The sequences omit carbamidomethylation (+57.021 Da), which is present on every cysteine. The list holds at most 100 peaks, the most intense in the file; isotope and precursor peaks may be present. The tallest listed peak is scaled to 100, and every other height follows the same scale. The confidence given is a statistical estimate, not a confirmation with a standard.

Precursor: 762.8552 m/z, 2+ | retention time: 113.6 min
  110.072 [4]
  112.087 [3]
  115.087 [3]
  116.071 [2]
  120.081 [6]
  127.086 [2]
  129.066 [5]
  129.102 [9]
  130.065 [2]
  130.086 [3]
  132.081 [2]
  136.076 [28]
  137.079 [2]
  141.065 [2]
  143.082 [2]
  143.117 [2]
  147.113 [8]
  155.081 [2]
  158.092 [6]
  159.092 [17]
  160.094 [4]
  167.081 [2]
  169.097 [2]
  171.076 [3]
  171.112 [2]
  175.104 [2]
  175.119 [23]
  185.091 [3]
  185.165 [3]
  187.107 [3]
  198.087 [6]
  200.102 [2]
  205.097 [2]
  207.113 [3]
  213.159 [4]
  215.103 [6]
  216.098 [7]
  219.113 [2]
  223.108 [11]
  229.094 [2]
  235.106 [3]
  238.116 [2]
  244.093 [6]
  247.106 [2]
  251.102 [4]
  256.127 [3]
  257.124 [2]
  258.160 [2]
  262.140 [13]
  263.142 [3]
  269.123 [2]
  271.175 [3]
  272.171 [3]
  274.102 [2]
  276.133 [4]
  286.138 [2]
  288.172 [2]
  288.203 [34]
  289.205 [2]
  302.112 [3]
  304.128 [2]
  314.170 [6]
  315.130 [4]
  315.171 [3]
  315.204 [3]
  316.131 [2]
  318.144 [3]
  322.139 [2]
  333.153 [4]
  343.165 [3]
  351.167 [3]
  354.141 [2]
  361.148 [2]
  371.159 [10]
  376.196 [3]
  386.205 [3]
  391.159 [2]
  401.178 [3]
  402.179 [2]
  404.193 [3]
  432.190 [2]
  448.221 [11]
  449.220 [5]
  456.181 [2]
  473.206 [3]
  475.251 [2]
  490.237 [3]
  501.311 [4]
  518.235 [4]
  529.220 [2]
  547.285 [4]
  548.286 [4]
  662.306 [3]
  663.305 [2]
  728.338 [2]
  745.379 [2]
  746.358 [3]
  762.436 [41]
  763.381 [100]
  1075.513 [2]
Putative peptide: GASYAAGDAVDVWDK
Estimated probability: 99%
Molecular formula: C67H97N17O24; Monoisotopic mass: 1523.6892 Da; Precursor mass error: +4.3 ppm; Share of listed intensity explained: 28%; Bonds covered: 8 of 14; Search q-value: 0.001; Neutral mass: 1523.696 Da
Assigned peaks:
ion	m/z
b2	129.066
y1-H2O	129.102
y1-NH3	130.086
imm(Y)	136.076
imm(Y) M+1	137.079
y1	147.113
imm(W)	159.092
imm(W) M+1	160.094
b3-H2O	198.087
AAG internal	200.102
b3	216.098
AGD internal	244.093
y2	262.140
y2 M+1	263.142
DAV internal	286.138
ASY-H2O internal	304.128
VDV internal	314.170
AAGD internal	315.130
AAGD internal M+1	316.131
ASY internal	322.139
b4-H2O	361.148
b5-H2O	432.190
y3	448.221
y3 M+1	449.220
y4	547.285
y5	662.306
y5 M+1	663.305
y10	1075.513

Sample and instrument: Source species: Chlamydomonas reinhardtii. Sample conditions: strain: M32; genotype: wild type; material: isolated cilia. Protein cleavage by trypsin. For these measurements the instrument was Q Exactive HF and fragmentation was done by HCD.